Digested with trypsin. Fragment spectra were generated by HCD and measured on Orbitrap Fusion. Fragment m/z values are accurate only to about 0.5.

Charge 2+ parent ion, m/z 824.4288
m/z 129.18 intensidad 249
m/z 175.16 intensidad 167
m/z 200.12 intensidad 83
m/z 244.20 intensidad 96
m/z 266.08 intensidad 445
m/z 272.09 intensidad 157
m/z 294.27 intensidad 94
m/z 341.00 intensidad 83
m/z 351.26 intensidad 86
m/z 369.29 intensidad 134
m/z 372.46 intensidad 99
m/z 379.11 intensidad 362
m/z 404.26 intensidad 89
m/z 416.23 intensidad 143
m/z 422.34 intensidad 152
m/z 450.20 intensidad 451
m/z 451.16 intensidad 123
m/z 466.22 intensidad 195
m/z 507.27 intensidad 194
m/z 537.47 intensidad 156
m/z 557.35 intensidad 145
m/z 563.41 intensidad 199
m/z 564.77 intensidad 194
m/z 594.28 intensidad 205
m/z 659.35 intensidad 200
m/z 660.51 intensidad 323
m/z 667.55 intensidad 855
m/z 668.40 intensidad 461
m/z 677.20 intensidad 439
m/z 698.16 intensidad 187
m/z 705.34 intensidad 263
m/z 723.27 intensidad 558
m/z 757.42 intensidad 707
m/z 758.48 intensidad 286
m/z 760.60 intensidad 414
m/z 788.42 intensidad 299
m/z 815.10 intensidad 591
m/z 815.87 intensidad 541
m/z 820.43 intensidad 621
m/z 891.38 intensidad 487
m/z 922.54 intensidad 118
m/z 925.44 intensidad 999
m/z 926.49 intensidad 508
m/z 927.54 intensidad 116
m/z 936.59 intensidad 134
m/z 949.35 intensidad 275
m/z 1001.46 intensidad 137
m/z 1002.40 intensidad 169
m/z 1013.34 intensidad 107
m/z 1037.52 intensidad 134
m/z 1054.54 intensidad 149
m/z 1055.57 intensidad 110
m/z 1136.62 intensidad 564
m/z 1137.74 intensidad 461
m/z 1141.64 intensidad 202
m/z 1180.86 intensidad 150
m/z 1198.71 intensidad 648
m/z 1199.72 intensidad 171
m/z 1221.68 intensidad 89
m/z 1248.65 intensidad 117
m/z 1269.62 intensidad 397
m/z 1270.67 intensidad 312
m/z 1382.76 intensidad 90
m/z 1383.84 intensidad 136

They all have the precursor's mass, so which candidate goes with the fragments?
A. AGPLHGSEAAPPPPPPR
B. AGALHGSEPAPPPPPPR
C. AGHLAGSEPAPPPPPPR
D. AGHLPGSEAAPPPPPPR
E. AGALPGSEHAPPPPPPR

C: AGHLAGSEPAPPPPPPR. Looking at matched b and y ions, we get 13 for A, 22 for B, 24 for C, 17 for D and 14 for E.

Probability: 90%
Fragment ions: 175.16 is y(1) | 272.09 is y(2) | 369.29 is y(3) | 466.22 is y(4) | 563.41 is y(5) | 660.51 is y(6) | 757.42 is y(7) | 925.44 is y(9) | 1054.54 is y(10) | 1141.64 is y(11) | 1198.71 is y(12) | 1269.62 is y(13) | 1382.76 is y(14) | 760.60 is y(15)^2 | 266.08 is b(3) | 379.11 is b(4) | 450.20 is b(5) | 507.27 is b(6) | 594.28 is b(7) | 723.27 is b(8) | 820.43 is b(9) | 891.38 is b(10) | 1037.52 is y(10)-17 | 705.34 is b(8)-18 | 351.26 is a(4) or y(3)-18 | 815.10 is precursor-18^2 | 451.16 is b(5) 13C | 758.48 is y(7) 13C | 926.49 is y(9) 13C | 1055.57 is y(10) 13C | 1199.72 is y(12) 13C | 1270.67 is y(13) 13C